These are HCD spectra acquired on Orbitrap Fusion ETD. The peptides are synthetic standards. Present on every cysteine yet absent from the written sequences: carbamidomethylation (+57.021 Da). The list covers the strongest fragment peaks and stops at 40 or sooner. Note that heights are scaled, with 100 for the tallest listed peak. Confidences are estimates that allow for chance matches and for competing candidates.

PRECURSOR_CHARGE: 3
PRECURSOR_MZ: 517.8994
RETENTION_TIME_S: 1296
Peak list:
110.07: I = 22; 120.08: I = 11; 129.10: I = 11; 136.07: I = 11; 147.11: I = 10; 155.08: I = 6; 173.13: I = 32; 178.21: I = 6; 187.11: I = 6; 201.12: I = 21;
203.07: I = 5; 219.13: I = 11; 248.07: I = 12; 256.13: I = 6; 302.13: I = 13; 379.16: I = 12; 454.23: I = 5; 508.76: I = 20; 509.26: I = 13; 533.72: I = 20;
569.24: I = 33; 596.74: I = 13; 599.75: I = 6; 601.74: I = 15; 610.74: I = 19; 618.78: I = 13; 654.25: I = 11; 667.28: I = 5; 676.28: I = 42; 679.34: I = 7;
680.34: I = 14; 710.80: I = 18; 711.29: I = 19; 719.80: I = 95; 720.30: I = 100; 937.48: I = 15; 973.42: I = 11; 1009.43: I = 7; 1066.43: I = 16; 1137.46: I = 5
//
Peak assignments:
219.13 y2
379.16 y3
302.13 y5++
1009.43 y9
1066.43 y10
533.72 y10++
1137.46 y11
569.24 y11++
618.78 y12++
676.28 y13++
719.80 y14++
201.12 b2
667.28 b13++
710.80 b14++
173.13 a2
155.08 internal-GP
203.07 internal-SD
248.07 internal-SC
110.07 immonium H
711.29 b14++ M+1
720.30 y14++ M+1
Plausible peptides: {"ISDVAGPHGDHSCSL": 0.99}
Modifications: only the fixed ones; Intensity explained: 71%; Bond coverage: 10 of 14; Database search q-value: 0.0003; Precursor neutral mass: 1550.676 Da